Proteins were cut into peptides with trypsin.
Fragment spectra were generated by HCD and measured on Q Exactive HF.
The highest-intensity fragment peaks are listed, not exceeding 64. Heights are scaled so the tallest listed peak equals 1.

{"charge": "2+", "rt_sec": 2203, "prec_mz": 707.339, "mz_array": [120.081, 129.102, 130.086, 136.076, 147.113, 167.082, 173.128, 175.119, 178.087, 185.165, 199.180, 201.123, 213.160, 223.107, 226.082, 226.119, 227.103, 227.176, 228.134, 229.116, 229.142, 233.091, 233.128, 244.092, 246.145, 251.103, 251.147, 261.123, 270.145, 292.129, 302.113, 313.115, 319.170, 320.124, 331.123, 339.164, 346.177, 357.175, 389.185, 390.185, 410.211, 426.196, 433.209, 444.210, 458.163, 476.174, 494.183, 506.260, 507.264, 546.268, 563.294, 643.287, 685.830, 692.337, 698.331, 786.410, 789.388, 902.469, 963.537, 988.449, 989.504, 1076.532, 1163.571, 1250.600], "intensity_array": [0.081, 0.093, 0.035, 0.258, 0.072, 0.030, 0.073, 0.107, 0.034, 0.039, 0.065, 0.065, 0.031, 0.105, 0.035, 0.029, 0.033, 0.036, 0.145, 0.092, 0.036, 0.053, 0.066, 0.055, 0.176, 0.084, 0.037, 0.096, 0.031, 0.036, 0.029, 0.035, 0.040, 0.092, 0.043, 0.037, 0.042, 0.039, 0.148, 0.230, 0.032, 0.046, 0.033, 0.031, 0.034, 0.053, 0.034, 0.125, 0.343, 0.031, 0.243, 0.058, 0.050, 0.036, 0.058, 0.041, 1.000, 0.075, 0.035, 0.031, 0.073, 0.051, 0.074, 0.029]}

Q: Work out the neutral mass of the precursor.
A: (m/z − 1.00728) × 2 = 1412.663 Da.

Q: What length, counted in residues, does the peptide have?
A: It contains 13 residues.

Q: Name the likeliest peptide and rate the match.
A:
#1 YSSSSIPEPFGSR	99%

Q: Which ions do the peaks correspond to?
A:
y1 +R 175.12
y3 +GS 319.17
y5 +PF 563.29
y6 +E 692.34
y7 +P 789.39
y8 +I 902.47
y9 +S 989.50
y10 +S 1076.53
y11 +S 1163.57
y12 +S 1250.60
b2 +YS 251.10
y5-NH3 546.27
b2-H2O 233.09
b3-H2O 320.12
b5-H2O 494.18
a2 223.11
precursor-H2O++ 698.33
int. SI-CO 173.13
int. SI 201.12
int. PE 227.10
int. FGS 292.13
int. PFGS 389.19
immonium F 120.08
immonium Y 136.08

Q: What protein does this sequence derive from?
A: RelA-associated inhibitor (PPP1R13L, Q8WUF5), residues 70 to 82.